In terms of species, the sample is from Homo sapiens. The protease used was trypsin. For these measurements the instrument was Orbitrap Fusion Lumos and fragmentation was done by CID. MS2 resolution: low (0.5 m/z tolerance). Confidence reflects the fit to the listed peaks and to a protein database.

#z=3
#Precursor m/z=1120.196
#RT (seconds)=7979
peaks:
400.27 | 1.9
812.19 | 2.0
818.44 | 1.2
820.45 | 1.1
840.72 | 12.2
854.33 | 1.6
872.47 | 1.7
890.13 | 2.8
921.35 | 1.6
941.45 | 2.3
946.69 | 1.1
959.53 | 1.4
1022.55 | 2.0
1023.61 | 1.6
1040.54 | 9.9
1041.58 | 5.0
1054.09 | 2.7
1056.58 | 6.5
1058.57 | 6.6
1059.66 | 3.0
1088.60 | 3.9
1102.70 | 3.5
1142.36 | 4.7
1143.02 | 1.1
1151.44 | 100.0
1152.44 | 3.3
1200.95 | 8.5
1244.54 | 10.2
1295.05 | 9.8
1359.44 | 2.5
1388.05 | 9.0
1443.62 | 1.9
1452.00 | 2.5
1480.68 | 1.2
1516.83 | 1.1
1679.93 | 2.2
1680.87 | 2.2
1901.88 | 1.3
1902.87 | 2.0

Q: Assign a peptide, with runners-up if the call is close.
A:
* VEVEQGETSVPPGSALVGPSC[Carbamidomethyl]VMDDFRDPQR: very high

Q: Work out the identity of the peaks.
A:
y3	400.27
y6	818.44
y13^2+	812.19
y15^2+	890.13
y19^2+	1054.09
y20^2+	1102.70
y21^2+	1151.44
y22^2+	1200.95
y23^2+	1244.54
y24^2+	1295.05
y25^2+	1359.44
y26^2+	1388.05
y27^2+	1452.00
b8	872.47
b9	959.53
b10	1058.57
y21-18^2+	1142.36
b9-18	941.45
b10-18	1040.54
b17^2+ or y14^2+	840.72
b10 isotope	1059.66

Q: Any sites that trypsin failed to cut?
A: The count is 1, after R27.

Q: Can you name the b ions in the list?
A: b8, b9 and b10.

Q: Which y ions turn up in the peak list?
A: y3, y6, y13, y15, y19, y20, y21, y22, y23, y24, y25, y26 and y27.

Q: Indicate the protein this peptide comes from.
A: Histone-lysine N-methyltransferase SETD2 (SETD2, Q9BYW2), residues 1429 to 1459.